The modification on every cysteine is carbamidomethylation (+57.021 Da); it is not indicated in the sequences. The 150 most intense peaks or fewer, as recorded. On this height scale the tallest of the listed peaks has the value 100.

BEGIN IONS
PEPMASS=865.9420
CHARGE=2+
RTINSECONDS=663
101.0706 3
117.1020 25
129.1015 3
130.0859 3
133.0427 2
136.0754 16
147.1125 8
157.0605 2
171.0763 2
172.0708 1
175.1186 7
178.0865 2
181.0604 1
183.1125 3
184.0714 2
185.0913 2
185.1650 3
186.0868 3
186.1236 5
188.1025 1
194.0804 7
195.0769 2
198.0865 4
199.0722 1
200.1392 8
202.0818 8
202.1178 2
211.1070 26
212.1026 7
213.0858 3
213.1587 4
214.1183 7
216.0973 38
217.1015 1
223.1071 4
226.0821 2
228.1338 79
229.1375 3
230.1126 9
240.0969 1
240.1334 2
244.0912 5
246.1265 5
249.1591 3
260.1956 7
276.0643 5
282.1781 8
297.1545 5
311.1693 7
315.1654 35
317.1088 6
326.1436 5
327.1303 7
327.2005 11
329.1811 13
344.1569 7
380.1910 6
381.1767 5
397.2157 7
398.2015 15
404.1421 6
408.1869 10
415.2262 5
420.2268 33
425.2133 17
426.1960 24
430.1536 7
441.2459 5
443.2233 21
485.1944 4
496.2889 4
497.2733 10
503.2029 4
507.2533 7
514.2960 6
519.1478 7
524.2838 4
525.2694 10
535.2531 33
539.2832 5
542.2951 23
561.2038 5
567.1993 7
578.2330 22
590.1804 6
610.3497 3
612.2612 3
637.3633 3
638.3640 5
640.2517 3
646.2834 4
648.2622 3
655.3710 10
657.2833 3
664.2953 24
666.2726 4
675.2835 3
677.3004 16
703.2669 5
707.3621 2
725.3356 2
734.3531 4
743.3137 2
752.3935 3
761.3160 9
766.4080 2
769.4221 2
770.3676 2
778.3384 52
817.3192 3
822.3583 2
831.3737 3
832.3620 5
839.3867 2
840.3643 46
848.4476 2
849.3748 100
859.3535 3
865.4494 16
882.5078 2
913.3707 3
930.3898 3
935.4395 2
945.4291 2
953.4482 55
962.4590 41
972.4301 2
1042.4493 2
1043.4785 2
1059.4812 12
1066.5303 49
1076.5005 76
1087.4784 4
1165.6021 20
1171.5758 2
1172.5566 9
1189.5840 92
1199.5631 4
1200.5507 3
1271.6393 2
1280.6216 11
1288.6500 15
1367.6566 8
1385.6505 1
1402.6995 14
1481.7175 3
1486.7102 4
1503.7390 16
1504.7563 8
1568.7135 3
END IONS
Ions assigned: 147.11 is y1 | 260.20 is y2 | 420.23 is y3 | 535.25 is y4 | 664.30 is y5 | 778.34 is y6 | 849.37 is y7 | 962.46 is y8 | 1076.50 is y9 | 1189.58 is y10 | 1288.65 is y11 | 1402.70 is y12 | 1503.74 is y13 | 228.13 is b2 | 329.18 is b3 | 443.22 is b4 | 542.30 is b5 | 655.37 is b6 | 769.42 is b7 | 882.51 is b8 | 129.10 is y1-18 | 130.09 is y1-17 | 646.28 is y5-18 | 761.32 is y6-17 | 945.43 is y8-17 | 1059.48 is y9-17 | 1171.58 is y10-18 | 1172.56 is y10-17 | 1486.71 is y13-17 | 211.11 is b2-17 | 311.17 is b3-18 | 425.21 is b4-18 | 426.20 is b4-17 | 524.28 is b5-18 | 525.27 is b5-17 | 637.36 is b6-18 | 752.39 is b7-17 | 200.14 is a2 | 415.23 is a4 | 514.30 is a5 | 185.17 is int. VL-28 | 186.09 is int. AN | 186.12 is int. NV-28 | 188.10 is int. TN-28 | 198.09 is int. TN-18 | 202.12 is int. QT-28 | 212.10 is int. QT-18 | 213.16 is int. VL | 214.12 is int. NV | 216.10 is int. TN | 226.08 is int. NE-18 | 230.11 is int. QT | 244.09 is int. NE | 276.06 is int. DC | 297.15 is int. TNV-18 | 315.17 is int. TNV | 326.14 is int. QTN-18 | 327.20 is int. NVL | 344.16 is int. QTN | 430.15 is int. ANED | 441.25 is int. NVLN | 519.15 is int. NEDC | 101.07 is immonium Q | 133.04 is immonium C(cam) | 217.10 is int. TN iso1 | 229.14 is b2 iso1
Proposed sequence: VQTNVLNIANEDCIK, very high
Modifications: only the fixed ones | Cleavages seen: 13 of 14 | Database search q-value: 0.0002 | Measured neutral mass: 1729.869 Da | Stretches of unproven order: V1-Q2

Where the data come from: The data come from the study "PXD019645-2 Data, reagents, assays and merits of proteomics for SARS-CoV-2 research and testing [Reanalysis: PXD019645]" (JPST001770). The digesting enzyme was trypsin. The instrument in this experiment was Orbitrap Fusion Lumos.